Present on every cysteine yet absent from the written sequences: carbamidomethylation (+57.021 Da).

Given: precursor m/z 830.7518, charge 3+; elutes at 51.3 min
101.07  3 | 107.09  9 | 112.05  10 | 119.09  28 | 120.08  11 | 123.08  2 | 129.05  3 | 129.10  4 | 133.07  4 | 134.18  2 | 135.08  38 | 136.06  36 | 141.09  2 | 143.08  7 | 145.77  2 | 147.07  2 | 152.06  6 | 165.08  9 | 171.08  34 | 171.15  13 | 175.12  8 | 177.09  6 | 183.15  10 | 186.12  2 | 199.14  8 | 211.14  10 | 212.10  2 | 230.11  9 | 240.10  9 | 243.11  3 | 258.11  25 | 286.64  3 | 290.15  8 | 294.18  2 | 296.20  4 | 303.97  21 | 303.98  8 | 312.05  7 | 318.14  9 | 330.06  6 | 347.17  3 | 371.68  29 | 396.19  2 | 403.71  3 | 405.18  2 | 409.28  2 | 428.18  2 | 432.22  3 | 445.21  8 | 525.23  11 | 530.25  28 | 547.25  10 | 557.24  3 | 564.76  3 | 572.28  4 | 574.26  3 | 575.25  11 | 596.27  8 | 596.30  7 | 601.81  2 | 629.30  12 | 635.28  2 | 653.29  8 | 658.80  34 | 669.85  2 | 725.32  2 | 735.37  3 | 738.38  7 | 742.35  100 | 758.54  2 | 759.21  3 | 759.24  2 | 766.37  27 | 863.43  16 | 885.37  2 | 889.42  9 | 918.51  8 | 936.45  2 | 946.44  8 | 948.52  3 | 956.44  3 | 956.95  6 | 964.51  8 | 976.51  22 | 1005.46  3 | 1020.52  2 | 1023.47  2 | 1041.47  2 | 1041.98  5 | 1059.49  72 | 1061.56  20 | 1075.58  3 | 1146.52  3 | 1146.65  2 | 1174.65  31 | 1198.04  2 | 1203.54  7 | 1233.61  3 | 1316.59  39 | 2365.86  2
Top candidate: VVPLP(ox)GP(ox)P(ox)GAAGLP(ox)GSP(ox)GFP(ox)GPQGDR (confidence 0.70)
Peak labels:
| m/z | ion |
|---|---|
| 101.07 | immonium Q |
| 120.08 | immonium F |
| 143.08 | int. AA |
| 171.08 | int. P(ox)G |
| 171.15 | a2 |
| 175.12 | y1 |
| 183.15 | int. PL-CO |
| 199.14 | b2 |
| 211.14 | int. PL |
| 240.10 | int. P(ox)GS-H2O |
| 258.11 | int. P(ox)GS |
| 286.64 | y5++ |
| 296.20 | b3 |
| 318.14 | int. P(ox)GF |
| 347.17 | y3 |
| 371.68 | y7++ |
| 396.19 | int. P(ox)GPQ |
| 405.18 | int. SP(ox)GF |
| 409.28 | b4 |
| 428.18 | int. P(ox)GSP(ox)G |
| 445.21 | y8++ |
| 525.23 | int. P(ox)GP(ox)P(ox)GA |
| 530.25 | y10++ |
| 564.76 | y11-H2O++ |
| 572.28 | y5 |
| 575.25 | int. P(ox)GSP(ox)GF |
| 629.30 | y6 |
| 658.80 | y13++ |
| 725.32 | y7-NH3 |
| 742.35 | y7 |
| 889.42 | y8 |
| 946.44 | y9 |
| 956.44 | y20++ |
| 956.95 | y20++ isotope |
| 1059.49 | y10 |
| 1061.56 | b12 |
| 1146.52 | y11 |
| 1146.65 | a13 |
| 1174.65 | b13 |
| 1203.54 | y12 |
| 1316.59 | y13 |

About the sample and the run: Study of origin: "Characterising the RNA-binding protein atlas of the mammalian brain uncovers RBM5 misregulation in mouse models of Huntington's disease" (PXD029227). Species: Mus musculus. Conditions of this sample: material: brain hemisphere dissociated cells; genotype: wild type (R6/2 littermate); treatment: not cross-linked; extract: oligo(dT) pull-down of RNA-bound peptides; method: Q Exactive HF, C18 nanoLC, DDA. Digestion protease: trypsin. The technique used to fragment the peptides was HCD.